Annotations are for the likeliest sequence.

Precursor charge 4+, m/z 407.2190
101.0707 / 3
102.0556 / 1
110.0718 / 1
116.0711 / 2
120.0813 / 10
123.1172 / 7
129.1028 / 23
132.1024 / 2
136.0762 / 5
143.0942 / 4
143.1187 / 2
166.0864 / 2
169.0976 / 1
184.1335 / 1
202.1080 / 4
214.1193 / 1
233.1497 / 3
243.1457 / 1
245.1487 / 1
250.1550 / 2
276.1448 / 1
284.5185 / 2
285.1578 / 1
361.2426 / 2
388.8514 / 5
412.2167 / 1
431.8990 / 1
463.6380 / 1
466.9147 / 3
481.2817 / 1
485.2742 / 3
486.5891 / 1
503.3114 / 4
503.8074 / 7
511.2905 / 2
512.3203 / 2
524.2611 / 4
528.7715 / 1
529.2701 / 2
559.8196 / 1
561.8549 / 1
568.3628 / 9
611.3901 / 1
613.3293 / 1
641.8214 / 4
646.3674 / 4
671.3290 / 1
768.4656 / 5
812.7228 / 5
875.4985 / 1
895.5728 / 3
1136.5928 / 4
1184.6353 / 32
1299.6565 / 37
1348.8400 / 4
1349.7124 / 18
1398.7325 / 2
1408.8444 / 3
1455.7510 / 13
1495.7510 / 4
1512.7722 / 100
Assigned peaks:
524.2611  y3 +WRY
671.3290  y4 +F
528.7715  y7 2+ +RTQ
1184.6353  y8 +K
1299.6565  y9 +D
1398.7325  y10 +V
466.9147  y10 3+
1455.7510  y11 +G
1512.7722  y12 +G
641.8214  y9-NH3 2+
1495.7510  y12-NH3
143.1187  a2
214.1193  GGV internal
101.0707  imm. Q
120.0813  imm. F
136.0762  imm. Y
ID: LGGVDKRTQFWRY (99%)
Modifications: none; Monoisotopic mass: 1624.8474 Da; Precursor mass error: -0.3 ppm; Share of listed intensity explained: 59%; Bonds covered: 8 of 12; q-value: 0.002; Protein match: ADP/ATP translocase 2 (Slc25a5, P51881); Protein's organism: Mus musculus

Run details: The sample comes from Mus musculus. FACS-sorted cells or tissue homogenised in 6 M guanidine HCl, 80% acetonitrile precipitation, HLB µElution SPE, reduction and alkylation; nano-flow LC-MS/MS on Q Exactive Plus, data-dependent acquisition, PEAKS identification. Was there a digestion step? No, the peptides were measured without protease treatment.